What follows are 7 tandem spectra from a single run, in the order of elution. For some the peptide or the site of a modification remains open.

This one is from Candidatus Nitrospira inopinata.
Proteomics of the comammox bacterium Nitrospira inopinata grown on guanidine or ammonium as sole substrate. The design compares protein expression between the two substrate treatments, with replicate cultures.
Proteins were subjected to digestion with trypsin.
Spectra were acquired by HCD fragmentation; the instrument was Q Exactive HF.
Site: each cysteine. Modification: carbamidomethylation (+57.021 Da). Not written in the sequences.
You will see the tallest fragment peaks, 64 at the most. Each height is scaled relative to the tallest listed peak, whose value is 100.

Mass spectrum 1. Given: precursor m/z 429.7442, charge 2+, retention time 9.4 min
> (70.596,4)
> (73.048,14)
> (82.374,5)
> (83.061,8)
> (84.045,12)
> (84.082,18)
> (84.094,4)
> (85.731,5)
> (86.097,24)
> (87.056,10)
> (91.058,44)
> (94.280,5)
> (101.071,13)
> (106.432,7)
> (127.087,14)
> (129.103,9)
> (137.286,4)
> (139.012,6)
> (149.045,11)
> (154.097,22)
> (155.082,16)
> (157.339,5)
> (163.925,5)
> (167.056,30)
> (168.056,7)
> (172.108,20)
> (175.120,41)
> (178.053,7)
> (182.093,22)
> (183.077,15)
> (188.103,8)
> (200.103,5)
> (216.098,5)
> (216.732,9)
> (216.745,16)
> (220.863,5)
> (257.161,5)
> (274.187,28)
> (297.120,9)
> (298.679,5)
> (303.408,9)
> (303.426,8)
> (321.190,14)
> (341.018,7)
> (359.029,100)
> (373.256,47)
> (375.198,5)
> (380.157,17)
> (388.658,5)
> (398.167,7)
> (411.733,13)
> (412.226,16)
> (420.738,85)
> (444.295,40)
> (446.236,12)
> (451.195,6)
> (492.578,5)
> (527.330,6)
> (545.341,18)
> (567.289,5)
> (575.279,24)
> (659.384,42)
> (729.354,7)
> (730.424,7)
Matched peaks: imm. Q-NH3 (84.045) | imm. N (87.056) | a1 (101.071) | a2 (172.108) | y1 (175.120) | b2-H2O (182.093) | b2-NH3 (183.077) | internal-NT-CO (188.103) | b2 (200.103) | internal-NT (216.098) | y2-NH3 (257.161) | y2 (274.187) | b3-NH3 (297.120) | y6-H2O++ (321.190) | y3 (373.256) | b4-NH3 (398.167) | precursor-H2O++ (420.738) | y4 (444.295) | y5-H2O (527.330) | y5 (545.341) | b6-H2O (567.289) | y6 (659.384) | y7 (730.424)
Hits: {"QANTAVVR": "very strong"}

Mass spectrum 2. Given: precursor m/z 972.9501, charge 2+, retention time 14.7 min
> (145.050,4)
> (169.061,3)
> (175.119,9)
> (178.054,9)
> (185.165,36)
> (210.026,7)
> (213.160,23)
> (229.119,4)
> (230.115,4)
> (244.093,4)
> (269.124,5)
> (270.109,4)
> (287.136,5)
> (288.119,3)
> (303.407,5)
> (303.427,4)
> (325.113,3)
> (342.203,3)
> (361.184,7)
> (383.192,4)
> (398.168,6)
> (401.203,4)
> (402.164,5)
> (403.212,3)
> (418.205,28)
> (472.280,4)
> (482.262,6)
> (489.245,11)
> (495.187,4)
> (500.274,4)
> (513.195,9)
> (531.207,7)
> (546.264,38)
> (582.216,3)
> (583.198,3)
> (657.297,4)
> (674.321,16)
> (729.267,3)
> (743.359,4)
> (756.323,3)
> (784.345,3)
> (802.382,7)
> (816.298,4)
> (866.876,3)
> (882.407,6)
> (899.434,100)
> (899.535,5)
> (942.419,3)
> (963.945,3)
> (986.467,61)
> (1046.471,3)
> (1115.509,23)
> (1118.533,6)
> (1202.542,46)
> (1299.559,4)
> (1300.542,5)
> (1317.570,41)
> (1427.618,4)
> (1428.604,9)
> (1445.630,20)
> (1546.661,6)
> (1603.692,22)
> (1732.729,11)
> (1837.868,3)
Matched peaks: y1 (175.119) | a2 (185.165) | b2 (213.160) | internal-VE (229.119) | internal-TQ (230.115) | internal-QD (244.093) | internal-EGT-H2O (270.109) | y2-NH3 (287.136) | internal-EGT (288.119) | b3 (342.203) | y3 (361.184) | internal-GTQD (402.164) | y4 (418.205) | a5 (472.280) | b5-H2O (482.262) | y5 (489.245) | b5 (500.274) | y6 (546.264) | y7-NH3 (657.297) | y7 (674.321) | b7 (743.359) | y8 (802.382) | y17++ (866.876) | y9-NH3 (882.407) | y9 (899.434) | precursor-H2O++ (963.945) | y10 (986.467) | b10 (1046.471) | y11 (1115.509) | y12 (1202.542) | y13-H2O (1299.559) | y13-NH3 (1300.542) | y13 (1317.570) | y14-H2O (1427.618) | y14-NH3 (1428.604) | y14 (1445.630) | y16 (1603.692) | y17 (1732.729)
Hits: {"LVEGTQDSESPQQGAGGER": "very strong"}

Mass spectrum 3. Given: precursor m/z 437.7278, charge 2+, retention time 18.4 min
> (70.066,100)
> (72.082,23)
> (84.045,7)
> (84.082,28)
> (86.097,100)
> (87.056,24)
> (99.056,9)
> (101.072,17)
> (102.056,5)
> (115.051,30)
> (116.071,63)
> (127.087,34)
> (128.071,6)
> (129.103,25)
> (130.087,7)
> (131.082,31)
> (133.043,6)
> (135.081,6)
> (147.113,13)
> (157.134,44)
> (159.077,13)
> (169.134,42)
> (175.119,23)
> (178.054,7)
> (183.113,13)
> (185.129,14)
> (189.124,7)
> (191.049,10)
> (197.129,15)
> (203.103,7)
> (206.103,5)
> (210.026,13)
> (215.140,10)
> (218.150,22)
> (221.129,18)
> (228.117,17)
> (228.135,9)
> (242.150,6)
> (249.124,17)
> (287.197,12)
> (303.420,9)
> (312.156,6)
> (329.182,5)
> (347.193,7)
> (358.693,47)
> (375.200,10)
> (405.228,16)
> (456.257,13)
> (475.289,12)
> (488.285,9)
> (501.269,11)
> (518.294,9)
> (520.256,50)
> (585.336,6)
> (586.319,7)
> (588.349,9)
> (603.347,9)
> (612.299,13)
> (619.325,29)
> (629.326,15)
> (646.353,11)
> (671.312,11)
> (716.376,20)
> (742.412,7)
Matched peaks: imm. P (70.066) | imm. V (72.082) | a2 (131.082) | b2 (159.077) | y1 (175.119) | a3 (228.135) | internal-PVD (312.156) | y6++ (358.693) | y3 (405.228) | y4 (520.256) | y5 (619.325) | y6 (716.376)
Hits: {"SAPVDVMR": "strong"}

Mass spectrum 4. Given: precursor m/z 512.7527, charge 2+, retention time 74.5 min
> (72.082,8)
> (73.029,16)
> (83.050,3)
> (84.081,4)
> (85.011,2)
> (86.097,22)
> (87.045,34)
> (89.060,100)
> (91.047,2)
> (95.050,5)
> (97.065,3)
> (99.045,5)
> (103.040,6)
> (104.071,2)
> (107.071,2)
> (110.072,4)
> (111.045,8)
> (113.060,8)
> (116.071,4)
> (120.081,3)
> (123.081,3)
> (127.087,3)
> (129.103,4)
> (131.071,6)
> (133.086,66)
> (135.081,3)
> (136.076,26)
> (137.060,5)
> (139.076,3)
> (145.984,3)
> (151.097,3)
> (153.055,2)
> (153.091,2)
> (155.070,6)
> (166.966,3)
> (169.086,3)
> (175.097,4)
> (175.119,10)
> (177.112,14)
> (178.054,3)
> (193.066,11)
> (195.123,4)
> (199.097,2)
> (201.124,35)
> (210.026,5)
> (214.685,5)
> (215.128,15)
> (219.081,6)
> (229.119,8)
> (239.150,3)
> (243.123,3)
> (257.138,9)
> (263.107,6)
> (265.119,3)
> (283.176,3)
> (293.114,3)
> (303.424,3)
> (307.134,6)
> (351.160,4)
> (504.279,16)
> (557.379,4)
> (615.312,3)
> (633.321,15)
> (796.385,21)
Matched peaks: imm. L/I (86.097) | imm. Y (136.076) | y1 (175.119) | a2 (201.124) | b2 (229.119) | y4 (504.279) | y5-H2O (615.312) | y5 (633.321) | y6 (796.385)
Hits: {"DLYESIER": "moderate"}

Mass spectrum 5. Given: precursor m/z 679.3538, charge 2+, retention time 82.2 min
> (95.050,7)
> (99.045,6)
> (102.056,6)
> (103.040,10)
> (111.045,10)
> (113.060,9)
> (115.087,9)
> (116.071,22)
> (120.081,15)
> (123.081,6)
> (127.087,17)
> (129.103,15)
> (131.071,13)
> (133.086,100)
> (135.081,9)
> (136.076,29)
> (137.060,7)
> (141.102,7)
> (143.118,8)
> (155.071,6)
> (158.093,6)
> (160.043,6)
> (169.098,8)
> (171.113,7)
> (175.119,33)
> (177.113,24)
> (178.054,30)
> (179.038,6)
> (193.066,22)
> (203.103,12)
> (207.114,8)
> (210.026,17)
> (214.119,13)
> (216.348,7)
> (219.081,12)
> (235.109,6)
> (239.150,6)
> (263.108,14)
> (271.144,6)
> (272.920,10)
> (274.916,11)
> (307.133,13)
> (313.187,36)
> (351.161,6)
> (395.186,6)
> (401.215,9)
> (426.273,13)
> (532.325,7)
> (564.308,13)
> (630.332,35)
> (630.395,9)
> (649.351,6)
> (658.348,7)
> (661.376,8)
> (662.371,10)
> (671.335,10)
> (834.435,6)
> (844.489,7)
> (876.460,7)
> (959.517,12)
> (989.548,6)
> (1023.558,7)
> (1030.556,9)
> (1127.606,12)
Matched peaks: imm. E (102.056) | y1-NH3 (158.093) | y1 (175.119) | a2 (203.103) | y10++ (564.308) | y5 (630.395) | y7 (844.489) | y8 (959.517) | y9 (1030.556) | y10 (1127.606)
Hits: {"TEPADDVLTQIR": "strong"}

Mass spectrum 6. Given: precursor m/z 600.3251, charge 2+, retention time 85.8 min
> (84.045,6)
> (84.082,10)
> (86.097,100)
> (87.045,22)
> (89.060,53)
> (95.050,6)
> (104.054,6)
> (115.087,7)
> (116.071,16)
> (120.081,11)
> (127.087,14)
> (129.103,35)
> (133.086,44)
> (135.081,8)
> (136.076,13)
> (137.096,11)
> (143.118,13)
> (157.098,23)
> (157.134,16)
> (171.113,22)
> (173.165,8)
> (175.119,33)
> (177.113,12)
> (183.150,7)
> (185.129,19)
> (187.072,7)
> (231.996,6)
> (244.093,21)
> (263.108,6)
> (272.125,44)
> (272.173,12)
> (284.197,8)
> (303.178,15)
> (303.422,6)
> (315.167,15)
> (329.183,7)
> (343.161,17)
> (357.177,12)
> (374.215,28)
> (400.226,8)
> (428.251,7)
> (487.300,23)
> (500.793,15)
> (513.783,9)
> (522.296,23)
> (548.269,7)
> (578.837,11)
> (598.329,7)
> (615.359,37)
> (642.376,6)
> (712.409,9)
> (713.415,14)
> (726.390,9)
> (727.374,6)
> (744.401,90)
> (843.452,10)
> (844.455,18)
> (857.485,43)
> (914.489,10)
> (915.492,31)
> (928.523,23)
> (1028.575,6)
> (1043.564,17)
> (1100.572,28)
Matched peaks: imm. E-H2O (84.045) | imm. L/I (86.097) | a2 (129.103) | b2 (157.098) | internal-AL-CO (157.134) | y1 (175.119) | internal-AL (185.129) | internal-DA (187.072) | internal-GDA (244.093) | b3 (272.125) | y2 (303.178) | a4 (315.167) | b4 (343.161) | internal-GDAL (357.177) | y3 (374.215) | y4 (487.300) | y5-NH3 (598.329) | y5 (615.359) | y6-H2O (726.390) | y6-NH3 (727.374) | y6 (744.401) | y7 (857.485) | y8 (928.523) | y10 (1100.572)
Hits: {"VGDALEQLAQR": "very strong"}

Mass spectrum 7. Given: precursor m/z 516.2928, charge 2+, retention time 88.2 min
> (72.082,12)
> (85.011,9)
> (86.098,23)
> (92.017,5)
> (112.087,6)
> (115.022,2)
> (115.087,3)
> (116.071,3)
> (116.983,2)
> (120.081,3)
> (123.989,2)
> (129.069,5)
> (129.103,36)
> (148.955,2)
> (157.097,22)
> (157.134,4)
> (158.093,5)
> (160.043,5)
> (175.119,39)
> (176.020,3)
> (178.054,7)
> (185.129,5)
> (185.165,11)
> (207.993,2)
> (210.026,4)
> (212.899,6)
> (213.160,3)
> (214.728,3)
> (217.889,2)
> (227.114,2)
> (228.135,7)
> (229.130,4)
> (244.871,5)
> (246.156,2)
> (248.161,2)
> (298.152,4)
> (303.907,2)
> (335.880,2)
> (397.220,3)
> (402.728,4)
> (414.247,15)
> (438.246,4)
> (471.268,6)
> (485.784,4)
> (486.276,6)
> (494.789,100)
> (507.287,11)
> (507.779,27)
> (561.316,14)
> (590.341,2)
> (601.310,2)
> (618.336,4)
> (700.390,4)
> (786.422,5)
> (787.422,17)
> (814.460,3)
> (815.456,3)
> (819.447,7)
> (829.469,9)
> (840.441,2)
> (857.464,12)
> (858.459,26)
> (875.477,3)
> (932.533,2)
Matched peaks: imm. V (72.082) | imm. L/I (86.098) | imm. R-NH3 (112.087) | y1-NH3 (158.093) | y1 (175.119) | y2-NH3 (229.130) | y2 (246.156) | b4-NH3 (397.220) | b4 (414.247) | y9++ (438.246) | b5 (471.268) | precursor-H2O++ (507.287) | precursor-NH3++ (507.779) | y5 (561.316) | y6-NH3 (601.310) | y6 (618.336) | b8 (786.422) | a9 (829.469) | b9-NH3 (840.441) | b9 (857.464) | y9-NH3 (858.459) | y9 (875.477)
Hits: {"RVGTGMIAAR": "weak"}